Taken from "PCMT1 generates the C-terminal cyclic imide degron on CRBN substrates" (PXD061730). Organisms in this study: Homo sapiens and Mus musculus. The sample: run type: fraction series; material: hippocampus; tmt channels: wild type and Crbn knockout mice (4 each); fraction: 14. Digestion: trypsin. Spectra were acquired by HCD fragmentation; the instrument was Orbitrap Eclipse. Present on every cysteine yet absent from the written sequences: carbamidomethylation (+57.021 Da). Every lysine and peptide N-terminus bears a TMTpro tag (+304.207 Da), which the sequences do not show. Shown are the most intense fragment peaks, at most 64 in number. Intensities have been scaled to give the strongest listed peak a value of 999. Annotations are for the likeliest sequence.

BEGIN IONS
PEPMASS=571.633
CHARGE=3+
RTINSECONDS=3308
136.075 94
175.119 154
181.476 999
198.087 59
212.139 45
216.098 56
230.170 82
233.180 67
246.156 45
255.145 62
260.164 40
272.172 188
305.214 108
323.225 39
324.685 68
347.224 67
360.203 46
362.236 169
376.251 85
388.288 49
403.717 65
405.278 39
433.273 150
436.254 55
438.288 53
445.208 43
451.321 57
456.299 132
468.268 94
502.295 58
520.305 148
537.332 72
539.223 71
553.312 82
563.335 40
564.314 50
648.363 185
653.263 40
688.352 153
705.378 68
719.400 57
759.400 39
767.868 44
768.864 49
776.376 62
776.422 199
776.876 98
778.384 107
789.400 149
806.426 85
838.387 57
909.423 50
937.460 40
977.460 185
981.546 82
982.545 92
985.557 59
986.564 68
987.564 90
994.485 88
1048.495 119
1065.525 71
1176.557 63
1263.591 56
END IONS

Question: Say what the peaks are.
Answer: 175.119 is y1, 272.172 is y2, 324.685 is y5++, 705.378 is y6, 806.426 is y7, 403.717 is y7++, 937.460 is y8, 994.485 is y9, 362.236 is b1, 433.273 is b2, 520.305 is b3, 648.363 is b4, 719.400 is b5, 776.422 is b6, 1065.525 is b9, 255.145 is y2-NH3, 468.268 is y4-NH3, 688.352 is y6-NH3, 789.400 is y7-NH3, 977.460 is y9-NH3, 1176.557 is y11-NH3, 1263.591 is y12-NH3, 502.295 is b3-H2O, 759.400 is b6-NH3, 1048.495 is b9-NH3, 405.278 is a2, 198.087 is int. SQ-H2O, 216.098 is int. SQ, 136.075 is Imm-Y, 305.214 is intact tag

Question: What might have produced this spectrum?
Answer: {"GASQAGMTGYGRPR": 0.99}

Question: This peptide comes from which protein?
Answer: Transgelin (TAGLN, Q01995, Homo sapiens), residues 184 to 197; it is shared, with other genes numbering 1.

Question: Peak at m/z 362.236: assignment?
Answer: m/z 362.236 is due to b1, that is, the first residue (G), charge 1+.

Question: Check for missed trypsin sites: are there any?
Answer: No missed cleavages.